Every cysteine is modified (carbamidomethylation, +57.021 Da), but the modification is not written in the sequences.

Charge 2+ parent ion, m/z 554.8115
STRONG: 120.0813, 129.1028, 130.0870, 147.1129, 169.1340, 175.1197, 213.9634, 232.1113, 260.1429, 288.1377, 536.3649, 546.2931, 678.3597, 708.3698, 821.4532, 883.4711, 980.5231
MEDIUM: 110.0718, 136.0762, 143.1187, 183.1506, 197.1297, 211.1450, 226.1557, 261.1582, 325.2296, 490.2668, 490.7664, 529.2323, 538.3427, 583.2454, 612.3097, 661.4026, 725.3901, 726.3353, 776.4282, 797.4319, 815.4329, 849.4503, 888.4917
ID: KPSAIGNFFK
Posterior probability: 99%
Calculated mass: 1107.6077 Da
Precursor mass error: +0.7 ppm
Intensity explained: 43%
Backbone bonds with an ion: 6 of 9
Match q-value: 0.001
Protein: Protein RER1 (rer1, Q6PE45)
Location: 14-23
Organism: Danio rerio
Precursor neutral mass: 1107.608 Da
Fragment matches: {"120.0813": "imm(F)", "129.1028": "y1-H2O+", "130.0870": "y1-NH3+", "147.1129": "y1+", "226.1557": "b2+", "490.7664": "y9++", "546.2931": "p-NH3++", "612.3097": "y5+", "708.3698": "y6-NH3+", "725.3901": "y6+", "797.4319": "b8-H2O+", "815.4329": "b8+", "883.4711": "y8+", "980.5231": "y9+"}

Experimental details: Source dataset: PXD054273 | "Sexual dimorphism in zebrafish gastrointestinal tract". Sample organism: Danio rerio. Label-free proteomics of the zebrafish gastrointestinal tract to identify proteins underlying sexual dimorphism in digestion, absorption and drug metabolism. Experimental condition: material: gastrointestinal tract. Proteolytic enzyme: trypsin. Precursors were fragmented using HCD; instrument: Q Exactive HF.